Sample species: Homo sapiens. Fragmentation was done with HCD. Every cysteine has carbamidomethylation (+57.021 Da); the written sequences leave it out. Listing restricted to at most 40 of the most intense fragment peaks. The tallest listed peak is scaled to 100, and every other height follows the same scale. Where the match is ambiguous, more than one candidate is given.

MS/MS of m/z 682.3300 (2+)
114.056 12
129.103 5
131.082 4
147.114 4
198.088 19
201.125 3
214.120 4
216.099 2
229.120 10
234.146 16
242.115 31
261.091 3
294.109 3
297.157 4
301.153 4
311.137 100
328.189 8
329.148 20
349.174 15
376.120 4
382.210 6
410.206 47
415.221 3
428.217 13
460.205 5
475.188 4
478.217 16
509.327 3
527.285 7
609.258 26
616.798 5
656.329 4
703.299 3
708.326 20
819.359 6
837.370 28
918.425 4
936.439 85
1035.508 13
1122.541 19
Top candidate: (+42.01)-AQSVVEVMEDSK
Match confidence: very likely, 90%
Calculated mass: 1362.6337 Da
Mass error: +8.6 ppm
Intensity explained: 96%
Cleavages seen: 11 of 11
Source protein: V-type proton ATPase subunit C 2 (ATP6V1C2, Q8NEY4)
Protein positions: 72-83
Species: Homo sapiens
Precursor neutral mass: 1362.645 Da
Identified fragments:
b1: 114.056
y1-H2O: 129.103
y1: 147.114
QS-H2O internal: 198.088
VE-CO internal: 201.125
a2: 214.120
QS internal: 216.099
VE internal: 229.120
y2: 234.146
b2: 242.115
ME internal: 261.091
a3: 301.153
b3-H2O: 311.137
VVE internal: 328.189
b3: 329.148
y3: 349.174
MED internal: 376.120
b4-H2O: 410.206
SVVE internal: 415.221
b4: 428.217
y4-H2O: 460.205
VMED internal: 475.188
y4: 478.217
b5: 527.285
y5: 609.258
y11-H2O^2+: 616.798
b6: 656.329
y6: 708.326
y7-H2O: 819.359
y7: 837.370
y8-H2O: 918.425
y8: 936.439
y9: 1035.508
y10: 1122.541